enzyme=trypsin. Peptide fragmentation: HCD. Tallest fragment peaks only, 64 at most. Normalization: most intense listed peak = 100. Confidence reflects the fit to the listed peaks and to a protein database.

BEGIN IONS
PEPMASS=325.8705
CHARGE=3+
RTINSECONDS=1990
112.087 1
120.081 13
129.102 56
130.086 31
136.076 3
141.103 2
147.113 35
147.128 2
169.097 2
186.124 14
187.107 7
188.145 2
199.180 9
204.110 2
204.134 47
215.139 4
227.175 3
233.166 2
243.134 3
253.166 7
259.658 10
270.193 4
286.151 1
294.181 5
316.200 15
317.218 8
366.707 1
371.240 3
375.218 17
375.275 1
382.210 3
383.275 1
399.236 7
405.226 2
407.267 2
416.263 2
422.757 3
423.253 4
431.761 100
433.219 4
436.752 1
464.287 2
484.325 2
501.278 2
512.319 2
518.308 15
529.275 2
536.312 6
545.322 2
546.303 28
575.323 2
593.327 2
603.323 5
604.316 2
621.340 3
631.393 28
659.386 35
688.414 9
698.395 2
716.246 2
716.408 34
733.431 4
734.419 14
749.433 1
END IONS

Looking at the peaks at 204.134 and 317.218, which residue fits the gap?
With a residue mass of 113.084, leucine or isoleucine (L/I) matches the gap of 113.084.

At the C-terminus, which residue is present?
Residue: lysine (K).

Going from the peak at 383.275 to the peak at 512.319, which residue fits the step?
The gap amounts to 129.044; the matching residue is glutamate (E) at residue mass 129.043.

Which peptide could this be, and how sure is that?
ILREFLGK
Estimated probability: 99%

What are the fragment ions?
147.113 → y_1 +K
204.134 → y_2 +G
317.218 → y_3 +L
464.287 → y_4 +F
593.327 → y_5 +E
749.433 → y_6 +R
375.218 → y_6^2
431.761 → y_7^2 +L
227.175 → b_2 +IL
383.275 → b_3 +R
512.319 → b_4 +E
659.386 → b_5 +F
129.102 → y_1-H2O
130.086 → y_1-NH3
186.124 → y_2-H2O
187.107 → y_2-NH3
575.323 → y_5-H2O
366.707 → y_6-NH3^2
422.757 → y_7-H2O^2
199.180 → a_2
484.325 → a_4
631.393 → a_5
270.193 → int(LR)
286.151 → int(RE)
399.236 → int(LRE)
433.219 → int(REF)
546.303 → int(LREF)
112.087 → immonium R-NH3
120.081 → immonium F

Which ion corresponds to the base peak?
The identity of the m/z 431.761 peak is y_7^2: the last 7 residues (LREFLGK), charge 2+.